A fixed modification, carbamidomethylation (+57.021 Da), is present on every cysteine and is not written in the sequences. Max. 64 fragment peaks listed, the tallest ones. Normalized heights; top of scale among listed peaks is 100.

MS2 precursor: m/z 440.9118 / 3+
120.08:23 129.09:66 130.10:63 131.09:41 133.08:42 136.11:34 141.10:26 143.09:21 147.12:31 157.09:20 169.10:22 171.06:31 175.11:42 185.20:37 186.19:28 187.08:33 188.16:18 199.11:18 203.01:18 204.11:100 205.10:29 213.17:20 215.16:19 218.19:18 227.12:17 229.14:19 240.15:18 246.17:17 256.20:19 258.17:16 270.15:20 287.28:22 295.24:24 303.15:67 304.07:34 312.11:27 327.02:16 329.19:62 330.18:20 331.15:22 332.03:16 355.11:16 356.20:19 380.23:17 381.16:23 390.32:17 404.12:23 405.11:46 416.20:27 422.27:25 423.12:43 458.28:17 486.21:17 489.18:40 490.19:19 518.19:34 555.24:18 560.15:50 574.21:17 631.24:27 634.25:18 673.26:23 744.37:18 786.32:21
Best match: QGVHILIACPGR [99%]
Mods: only the fixed ones; Formula: C57H97N19O15S; Matched intensity: 17%; Bond coverage: 6 of 11; Neutral mass: 1319.714 Da; Order not fixed by the main ion series: Q1-H4, P10-G11
Assignments:
| m/z | ion |
|---|---|
| 329.19 | y3 |
| 560.15 | y5 |
| 175.11 | y1 |
| 489.18 | y4 |
| 422.27 | b4 |
| 381.16 | b7++ |
| 673.26 | y6 |
| 169.10 | b2-NH3 |
| 157.09 | y1-H2O |

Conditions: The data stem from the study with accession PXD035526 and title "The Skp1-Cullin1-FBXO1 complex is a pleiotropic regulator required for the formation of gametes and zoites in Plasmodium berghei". The sample originates from Plasmodium berghei anka. The sample: strain: ANKA; extract: anti-HA co-immunoprecipitation. Fragment tolerance: 0.5 m/z.